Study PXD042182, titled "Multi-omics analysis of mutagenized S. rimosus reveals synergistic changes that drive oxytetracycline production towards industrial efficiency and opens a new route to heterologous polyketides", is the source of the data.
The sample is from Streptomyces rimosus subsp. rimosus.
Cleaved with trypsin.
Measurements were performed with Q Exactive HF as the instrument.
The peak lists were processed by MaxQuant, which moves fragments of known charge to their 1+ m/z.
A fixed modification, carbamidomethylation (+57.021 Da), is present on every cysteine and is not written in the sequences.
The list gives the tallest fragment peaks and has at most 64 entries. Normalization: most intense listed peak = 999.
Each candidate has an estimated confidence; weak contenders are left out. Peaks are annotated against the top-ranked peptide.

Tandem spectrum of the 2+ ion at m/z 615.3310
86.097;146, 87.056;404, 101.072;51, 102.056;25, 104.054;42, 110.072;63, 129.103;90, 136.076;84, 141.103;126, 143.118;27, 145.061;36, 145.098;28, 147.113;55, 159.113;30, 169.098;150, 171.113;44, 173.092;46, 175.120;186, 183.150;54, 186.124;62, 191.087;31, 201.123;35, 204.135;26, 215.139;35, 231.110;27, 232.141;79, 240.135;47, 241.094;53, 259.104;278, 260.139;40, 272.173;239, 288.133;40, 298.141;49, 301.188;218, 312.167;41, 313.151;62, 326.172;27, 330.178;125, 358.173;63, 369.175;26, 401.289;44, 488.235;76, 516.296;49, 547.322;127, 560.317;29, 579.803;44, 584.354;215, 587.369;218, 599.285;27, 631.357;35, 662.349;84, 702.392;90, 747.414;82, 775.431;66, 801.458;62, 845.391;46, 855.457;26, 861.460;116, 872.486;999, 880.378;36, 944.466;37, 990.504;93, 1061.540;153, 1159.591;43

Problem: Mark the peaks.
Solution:
175.120 y1 +R
547.322 y5
662.349 y6 +D
775.431 y7 +L
872.486 y8 +P
145.061 b2 +GS
259.104 b3 +N
358.173 b4 +V
855.457 y8-NH3
241.094 b3-H2O
231.110 a3
330.178 a4
326.172 PLD internal
86.097 imm. L/I
87.056 imm. N

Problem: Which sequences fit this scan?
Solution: {"GSNVPLDTTAVR": "probable, 90%"}

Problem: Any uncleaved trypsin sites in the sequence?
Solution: None.

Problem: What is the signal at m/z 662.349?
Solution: m/z 662.349: y6, the last 6 residues (DTTAVR), charge 1+.